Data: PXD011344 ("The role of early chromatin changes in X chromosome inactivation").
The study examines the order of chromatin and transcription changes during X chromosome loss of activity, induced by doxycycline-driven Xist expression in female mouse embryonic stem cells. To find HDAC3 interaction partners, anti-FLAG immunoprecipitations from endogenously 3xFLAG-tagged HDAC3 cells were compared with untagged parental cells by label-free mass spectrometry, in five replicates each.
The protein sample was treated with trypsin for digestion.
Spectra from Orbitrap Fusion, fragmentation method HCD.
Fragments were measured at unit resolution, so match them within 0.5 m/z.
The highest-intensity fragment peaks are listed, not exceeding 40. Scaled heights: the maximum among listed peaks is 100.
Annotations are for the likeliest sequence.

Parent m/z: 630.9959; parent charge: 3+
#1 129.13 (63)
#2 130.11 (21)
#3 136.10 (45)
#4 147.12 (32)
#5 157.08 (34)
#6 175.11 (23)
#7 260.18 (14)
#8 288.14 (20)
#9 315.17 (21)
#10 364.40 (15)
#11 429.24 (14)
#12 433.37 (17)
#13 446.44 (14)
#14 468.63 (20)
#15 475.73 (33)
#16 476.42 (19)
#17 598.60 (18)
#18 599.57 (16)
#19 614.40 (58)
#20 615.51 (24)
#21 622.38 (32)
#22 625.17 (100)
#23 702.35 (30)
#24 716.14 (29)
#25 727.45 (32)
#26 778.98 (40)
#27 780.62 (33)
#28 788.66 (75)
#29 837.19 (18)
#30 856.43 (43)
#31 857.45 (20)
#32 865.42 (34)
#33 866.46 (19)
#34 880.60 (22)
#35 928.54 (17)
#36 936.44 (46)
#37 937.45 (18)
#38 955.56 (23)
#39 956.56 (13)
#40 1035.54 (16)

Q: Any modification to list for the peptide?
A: No, there is none to report.

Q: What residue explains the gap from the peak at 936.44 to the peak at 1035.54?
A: The spacing comes out at 99.10. That corresponds to valine (V), residue mass 99.07.

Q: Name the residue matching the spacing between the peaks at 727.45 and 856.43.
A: Delta = 128.98; match: glutamate (E) (residue mass 129.04).

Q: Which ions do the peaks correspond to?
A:
prec-H2O+++	625.17
b14++	788.66
y1-H2O	129.13
y6	614.40
b8	936.44
Y immonium	136.10
y8	856.43
b7	865.42
y1	147.12
y7	727.45
b6	702.35
y6 iso1	615.51
y9	955.56
y3	315.17
y8 iso1	857.45
b8++	468.63
b7 iso1	866.46
b8 iso1	937.45
b7++	433.37
b9	1035.54
y7++	364.40
y4	429.24
y9 iso1	956.56

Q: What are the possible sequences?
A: KLENCNYAVELGKNPAK
Certainty: confident